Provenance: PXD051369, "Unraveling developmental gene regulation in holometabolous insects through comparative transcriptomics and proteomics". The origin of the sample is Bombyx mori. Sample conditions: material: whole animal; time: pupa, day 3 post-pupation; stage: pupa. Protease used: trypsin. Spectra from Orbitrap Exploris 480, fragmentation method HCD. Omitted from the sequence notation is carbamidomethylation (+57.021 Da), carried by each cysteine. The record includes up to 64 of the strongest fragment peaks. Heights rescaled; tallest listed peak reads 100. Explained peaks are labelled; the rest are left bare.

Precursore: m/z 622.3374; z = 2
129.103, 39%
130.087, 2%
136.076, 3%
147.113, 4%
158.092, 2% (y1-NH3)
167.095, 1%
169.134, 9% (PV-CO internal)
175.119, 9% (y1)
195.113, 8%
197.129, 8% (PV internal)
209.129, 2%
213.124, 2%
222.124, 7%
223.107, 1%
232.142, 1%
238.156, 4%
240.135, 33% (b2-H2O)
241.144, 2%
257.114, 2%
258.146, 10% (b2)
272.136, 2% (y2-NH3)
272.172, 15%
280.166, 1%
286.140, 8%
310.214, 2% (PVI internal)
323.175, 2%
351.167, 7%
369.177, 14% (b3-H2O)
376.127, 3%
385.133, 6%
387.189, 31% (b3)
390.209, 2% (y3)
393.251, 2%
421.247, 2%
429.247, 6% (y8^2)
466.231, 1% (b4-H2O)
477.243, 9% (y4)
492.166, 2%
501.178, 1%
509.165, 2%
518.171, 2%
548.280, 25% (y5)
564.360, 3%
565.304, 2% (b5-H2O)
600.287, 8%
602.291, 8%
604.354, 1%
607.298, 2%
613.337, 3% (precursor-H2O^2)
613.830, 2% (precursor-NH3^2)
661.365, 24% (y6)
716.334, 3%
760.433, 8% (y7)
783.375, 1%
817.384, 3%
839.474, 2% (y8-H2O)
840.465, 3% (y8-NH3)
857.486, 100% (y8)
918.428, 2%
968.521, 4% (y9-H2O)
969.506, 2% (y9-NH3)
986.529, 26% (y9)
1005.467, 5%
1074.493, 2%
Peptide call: EKEPVIASTNR (99%)
Chemical formula: C52H90N16O19
Monoisotopic mass: 1242.6568 Da
Intensity explained: 67%
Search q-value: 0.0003
Observed mass: 1242.660 Da
Order taken from the database: E1-K2, T9-N10